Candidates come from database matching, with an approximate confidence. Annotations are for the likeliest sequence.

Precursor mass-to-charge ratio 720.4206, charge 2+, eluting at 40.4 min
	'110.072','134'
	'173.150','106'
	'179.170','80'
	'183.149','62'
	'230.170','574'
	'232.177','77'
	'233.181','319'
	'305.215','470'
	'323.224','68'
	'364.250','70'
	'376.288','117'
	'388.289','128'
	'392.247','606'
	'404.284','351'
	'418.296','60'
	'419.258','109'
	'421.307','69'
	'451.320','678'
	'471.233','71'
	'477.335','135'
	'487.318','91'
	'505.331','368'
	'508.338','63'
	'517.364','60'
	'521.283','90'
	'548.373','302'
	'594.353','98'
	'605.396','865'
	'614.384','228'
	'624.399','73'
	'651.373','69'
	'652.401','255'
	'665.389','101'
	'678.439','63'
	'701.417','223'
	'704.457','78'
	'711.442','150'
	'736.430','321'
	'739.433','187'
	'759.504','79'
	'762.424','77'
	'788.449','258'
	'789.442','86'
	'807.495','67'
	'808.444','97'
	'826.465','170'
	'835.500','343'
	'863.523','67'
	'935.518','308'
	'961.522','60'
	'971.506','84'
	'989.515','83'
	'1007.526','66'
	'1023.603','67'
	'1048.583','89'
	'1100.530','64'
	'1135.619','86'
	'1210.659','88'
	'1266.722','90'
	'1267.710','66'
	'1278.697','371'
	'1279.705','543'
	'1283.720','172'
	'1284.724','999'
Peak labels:
y(1): 451.320
y(2): 614.384
y(3): 701.417
y(4): 788.449
y(5): 935.518
b(1): 392.247
b(2): 505.331
b(3): 652.401
b(4): 739.433
b(5): 826.465
b(2)-H2O: 487.318
a(1): 364.250
a(2): 477.335
a(3): 624.399
intact tag: 305.215
Candidate: (tmtpro)-SIFSSYK(tmtpro), probable, 90%
Elemental formula: C55[13C]14H108N10[15N]4O18
Calculated mass: 1438.8317 Da
Share of listed intensity explained: 33%
Bond coverage: 6 of 6
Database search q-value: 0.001
Protein: Importin-5 (IPO5, O00410)
Protein positions: 848-854
Measured neutral mass: 1438.827 Da
Stretches of unproven order: none

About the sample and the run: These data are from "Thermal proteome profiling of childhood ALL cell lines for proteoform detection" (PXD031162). The biological material was derived from Homo sapiens. Experimental condition: material: cells; health: childhood B cell precursor acute lymphoblastic leukemia; extract: soluble protein after heat treatment; fraction: 57. Cleaved with trypsin. Instrument and fragmentation method: Q Exactive HF, HCD.